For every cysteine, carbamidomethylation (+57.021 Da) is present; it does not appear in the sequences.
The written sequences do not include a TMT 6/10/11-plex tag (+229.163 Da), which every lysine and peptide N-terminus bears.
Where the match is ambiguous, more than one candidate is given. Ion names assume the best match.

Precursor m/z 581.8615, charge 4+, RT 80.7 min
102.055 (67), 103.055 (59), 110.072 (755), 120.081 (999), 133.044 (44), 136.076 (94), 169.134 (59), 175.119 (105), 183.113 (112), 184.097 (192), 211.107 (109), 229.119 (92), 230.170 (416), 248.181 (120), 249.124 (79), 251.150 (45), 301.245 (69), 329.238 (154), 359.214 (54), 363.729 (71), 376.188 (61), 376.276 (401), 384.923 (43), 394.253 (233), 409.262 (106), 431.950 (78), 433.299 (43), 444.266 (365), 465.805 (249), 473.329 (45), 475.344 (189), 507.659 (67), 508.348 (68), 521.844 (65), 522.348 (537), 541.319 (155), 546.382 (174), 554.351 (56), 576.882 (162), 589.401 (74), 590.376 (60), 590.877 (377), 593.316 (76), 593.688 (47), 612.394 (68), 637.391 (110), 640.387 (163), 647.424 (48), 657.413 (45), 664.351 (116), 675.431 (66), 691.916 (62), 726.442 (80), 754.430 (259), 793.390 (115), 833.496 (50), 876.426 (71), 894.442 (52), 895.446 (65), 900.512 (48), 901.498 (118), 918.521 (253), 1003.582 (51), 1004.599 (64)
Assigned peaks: {"376.28": "y1", "475.34": "y2", "546.38": "y3", "675.43": "y4", "918.52": "y6", "409.26": "b3(2+)", "465.81": "b4(2+)", "522.35": "b5(2+)", "590.88": "b6(2+)", "394.25": "b6(3+)", "647.42": "b7(2+)", "431.95": "b7(3+)", "507.66": "b9(3+)", "593.69": "b11(3+)", "657.41": "y4-H2O", "900.51": "y6-H2O", "251.15": "int. LH", "102.06": "E immonium", "110.07": "H immonium", "230.17": "tag ion"}
Sequence: TKELLHLLNEEAVK
Reliability: high
Chemical formula: C97[13C]12H185N22[15N]3O29
Monoisotopic mass: 2323.4084 Da
Mass error: +3.7 ppm
Bond coverage: 11 of 13
Source protein: Alpha-2-macroglobulin (A2M, A0ABI7YCN6)
Position in protein: 1153-1166
Measured neutral mass: 2323.417 Da

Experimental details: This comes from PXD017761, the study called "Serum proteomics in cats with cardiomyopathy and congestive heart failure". The sample is from Felis catus. Sample conditions: material: serum. The sample was digested using trypsin. For these measurements the instrument was Q Exactive.